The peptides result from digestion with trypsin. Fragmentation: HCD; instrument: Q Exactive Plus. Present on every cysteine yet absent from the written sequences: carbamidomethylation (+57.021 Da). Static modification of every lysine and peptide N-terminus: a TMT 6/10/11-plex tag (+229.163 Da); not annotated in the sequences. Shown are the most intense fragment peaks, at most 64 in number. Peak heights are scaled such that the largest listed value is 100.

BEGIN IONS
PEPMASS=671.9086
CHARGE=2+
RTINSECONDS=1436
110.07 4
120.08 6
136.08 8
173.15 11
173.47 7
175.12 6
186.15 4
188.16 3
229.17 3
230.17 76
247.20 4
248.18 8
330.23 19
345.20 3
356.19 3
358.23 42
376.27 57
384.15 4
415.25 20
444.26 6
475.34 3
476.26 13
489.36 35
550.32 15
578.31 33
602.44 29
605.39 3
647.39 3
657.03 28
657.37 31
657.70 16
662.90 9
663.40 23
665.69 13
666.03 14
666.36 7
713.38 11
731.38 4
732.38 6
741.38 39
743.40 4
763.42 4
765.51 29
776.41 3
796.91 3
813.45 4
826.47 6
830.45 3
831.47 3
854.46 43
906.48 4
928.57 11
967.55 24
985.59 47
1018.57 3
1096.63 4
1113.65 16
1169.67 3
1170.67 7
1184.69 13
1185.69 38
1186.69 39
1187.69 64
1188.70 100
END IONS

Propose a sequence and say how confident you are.
QGYYLLK (0.99)

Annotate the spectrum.
| m/z | ion |
|---|---|
| 136.08 | Y immonium |
| 230.17 | cleaved tag |
| 330.23 | a1 |
| 358.23 | b1 |
| 376.27 | y1 |
| 384.15 | internal GYY |
| 415.25 | b2 |
| 489.36 | y2 |
| 550.32 | a3 |
| 578.31 | b3 |
| 602.44 | y3 |
| 662.90 | precursor-18(2+) |
| 663.40 | precursor-17(2+) |
| 713.38 | a4 |
| 741.38 | b4 |
| 765.51 | y4 |
| 826.47 | a5 |
| 854.46 | b5 |
| 928.57 | y5 |
| 967.55 | b6 |
| 985.59 | y6 |

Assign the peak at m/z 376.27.
m/z 376.27 is due to y1, that is, the last residue (K), charge 1+.

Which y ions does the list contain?
y1, y2, y3, y4, y5 and y6.

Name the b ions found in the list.
b1, b2, b3, b4, b5 and b6.